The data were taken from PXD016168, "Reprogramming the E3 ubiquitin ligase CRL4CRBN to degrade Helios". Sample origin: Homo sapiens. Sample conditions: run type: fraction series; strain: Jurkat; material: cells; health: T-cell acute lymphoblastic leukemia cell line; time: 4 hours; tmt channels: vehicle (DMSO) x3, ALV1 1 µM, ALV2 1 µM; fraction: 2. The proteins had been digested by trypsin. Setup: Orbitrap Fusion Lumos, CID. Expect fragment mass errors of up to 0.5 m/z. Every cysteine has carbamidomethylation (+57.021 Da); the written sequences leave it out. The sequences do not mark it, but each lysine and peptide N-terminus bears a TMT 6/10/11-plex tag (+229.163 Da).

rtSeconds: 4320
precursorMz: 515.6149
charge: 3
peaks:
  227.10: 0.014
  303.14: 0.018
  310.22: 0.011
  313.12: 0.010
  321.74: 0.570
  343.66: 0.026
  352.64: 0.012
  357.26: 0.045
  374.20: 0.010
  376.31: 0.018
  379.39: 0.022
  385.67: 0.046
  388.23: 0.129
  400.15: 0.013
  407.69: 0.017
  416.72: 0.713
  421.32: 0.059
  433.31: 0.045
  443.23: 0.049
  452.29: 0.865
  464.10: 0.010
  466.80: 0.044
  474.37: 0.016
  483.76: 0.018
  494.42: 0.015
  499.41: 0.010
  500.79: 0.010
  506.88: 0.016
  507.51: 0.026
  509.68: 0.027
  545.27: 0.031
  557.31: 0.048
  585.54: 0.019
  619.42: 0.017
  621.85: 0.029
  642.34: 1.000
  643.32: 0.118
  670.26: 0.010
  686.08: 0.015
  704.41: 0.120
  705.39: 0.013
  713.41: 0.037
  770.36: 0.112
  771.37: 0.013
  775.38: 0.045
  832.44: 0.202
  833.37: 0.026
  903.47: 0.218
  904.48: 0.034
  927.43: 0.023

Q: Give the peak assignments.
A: y4 (545.27), y5 (642.34), y5++ (321.74), y6 (713.41), y6++ (357.26), y7 (770.36), y7++ (385.67), y8++ (421.32), b4 (704.41), b5 (775.38), b5++ (388.23), b6 (832.44), b6++ (416.72), b7 (903.47), b7++ (452.29), b10++ (621.85), b3-H2O (557.31), b7-H2O++ (443.23), p-H2O+++ (509.68), y5 iso1 (643.32), b4 iso1 (705.39), y7 iso1 (771.37), b6 iso1 (833.37), b7 iso1 (904.48)

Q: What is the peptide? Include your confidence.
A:
- MLTEAGAPELQR, almost certain

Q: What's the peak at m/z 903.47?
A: m/z 903.47 represents b7, namely the first 7 residues (MLTEAGA), charge 1+.

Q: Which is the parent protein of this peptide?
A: ATP-dependent RNA helicase DDX51 (DDX51, Q8N8A6), residues 620 to 631.